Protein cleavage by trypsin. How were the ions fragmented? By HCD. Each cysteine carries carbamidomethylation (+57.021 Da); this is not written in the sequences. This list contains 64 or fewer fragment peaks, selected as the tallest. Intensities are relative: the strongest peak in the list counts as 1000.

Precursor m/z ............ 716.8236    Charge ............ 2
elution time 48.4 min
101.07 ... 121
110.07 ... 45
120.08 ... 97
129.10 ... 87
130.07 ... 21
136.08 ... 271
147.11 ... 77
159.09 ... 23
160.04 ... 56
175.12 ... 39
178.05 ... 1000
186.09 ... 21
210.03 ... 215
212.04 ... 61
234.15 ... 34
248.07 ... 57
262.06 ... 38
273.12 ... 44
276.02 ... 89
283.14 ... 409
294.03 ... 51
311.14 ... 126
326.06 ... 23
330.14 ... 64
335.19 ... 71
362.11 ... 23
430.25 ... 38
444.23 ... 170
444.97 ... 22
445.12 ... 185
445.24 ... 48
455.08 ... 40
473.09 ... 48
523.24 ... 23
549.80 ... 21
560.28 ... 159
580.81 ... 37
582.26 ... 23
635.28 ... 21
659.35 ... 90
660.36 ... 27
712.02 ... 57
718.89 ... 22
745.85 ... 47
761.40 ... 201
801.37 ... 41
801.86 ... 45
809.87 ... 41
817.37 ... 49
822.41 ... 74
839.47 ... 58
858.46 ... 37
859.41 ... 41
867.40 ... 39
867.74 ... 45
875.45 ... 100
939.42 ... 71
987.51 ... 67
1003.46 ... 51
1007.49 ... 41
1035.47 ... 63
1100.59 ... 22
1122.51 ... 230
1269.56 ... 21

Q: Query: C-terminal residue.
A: It is lysine (K).

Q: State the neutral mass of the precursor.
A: Neutral mass: 1431.633 Da; formula: (m/z − 1.00728) × 2.

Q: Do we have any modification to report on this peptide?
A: Modifications to report: none.

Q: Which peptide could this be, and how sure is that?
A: YFSCNPDTITSK (0.99)

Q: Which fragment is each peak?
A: 283.14 a2, 136.08 immonium Y, 1122.51 y10, 761.40 y7, 311.14 b2, 875.45 y8, 120.08 immonium F, 129.10 y1-H2O, 147.11 y1, 335.19 y3, 1035.47 y9, 234.15 y2, 362.11 internal SCN, 1269.56 y11

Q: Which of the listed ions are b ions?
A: b2.

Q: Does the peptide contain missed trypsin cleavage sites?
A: No, none.

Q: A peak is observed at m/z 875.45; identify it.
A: m/z 875.45 is y8: the last 8 residues (NPDTITSK), charge 1+.

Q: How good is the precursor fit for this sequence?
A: The mass error is -1.0 ppm, as the calculated m/z is 716.8243.